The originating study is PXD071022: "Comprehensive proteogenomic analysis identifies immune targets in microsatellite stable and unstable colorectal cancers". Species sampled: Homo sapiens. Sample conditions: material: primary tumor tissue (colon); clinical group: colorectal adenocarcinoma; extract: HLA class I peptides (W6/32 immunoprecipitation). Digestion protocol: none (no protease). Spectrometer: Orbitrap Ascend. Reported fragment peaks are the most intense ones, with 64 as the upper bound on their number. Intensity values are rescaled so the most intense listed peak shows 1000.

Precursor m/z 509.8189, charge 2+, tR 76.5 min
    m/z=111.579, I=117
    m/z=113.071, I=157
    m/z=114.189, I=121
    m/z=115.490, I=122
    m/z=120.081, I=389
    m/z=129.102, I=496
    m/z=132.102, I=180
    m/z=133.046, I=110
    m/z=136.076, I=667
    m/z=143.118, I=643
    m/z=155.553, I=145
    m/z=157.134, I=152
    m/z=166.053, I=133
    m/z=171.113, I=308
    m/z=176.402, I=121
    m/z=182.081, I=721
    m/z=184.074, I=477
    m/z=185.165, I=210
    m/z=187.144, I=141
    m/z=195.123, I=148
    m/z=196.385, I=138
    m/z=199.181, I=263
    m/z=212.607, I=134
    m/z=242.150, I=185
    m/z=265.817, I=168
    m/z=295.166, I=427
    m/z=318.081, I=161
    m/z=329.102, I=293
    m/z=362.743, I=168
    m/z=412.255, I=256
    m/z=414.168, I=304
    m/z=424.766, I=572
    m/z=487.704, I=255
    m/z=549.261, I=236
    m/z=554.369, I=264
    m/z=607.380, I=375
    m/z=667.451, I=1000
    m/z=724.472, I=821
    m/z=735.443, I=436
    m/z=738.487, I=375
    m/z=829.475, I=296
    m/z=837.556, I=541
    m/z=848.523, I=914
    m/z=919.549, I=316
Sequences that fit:
* VALQKALLY (0.85)
* GLLQAIKLY (0.10)
The fragments do not clearly separate these candidates.
Modifications: none
Chemical formula: C49H83N11O12
Calculated monoisotopic mass: 1017.6223 Da
Mass error: +1.0 ppm
Backbone bonds with an ion: 5 of 8
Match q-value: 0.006
Measured neutral mass: 1017.623 Da
Order not shown by the fragments: V1-A2, K5-L7
Peak annotations (top candidate):
mz,ion
136.076,immonium Y
143.118,a2
171.113,b2
182.081,y1
242.150,internal-LQ
295.166,y2
362.743,b7++
412.255,b4
424.766,y7++
607.380,y5
724.472,b7
735.443,y6
837.556,b8
848.523,y7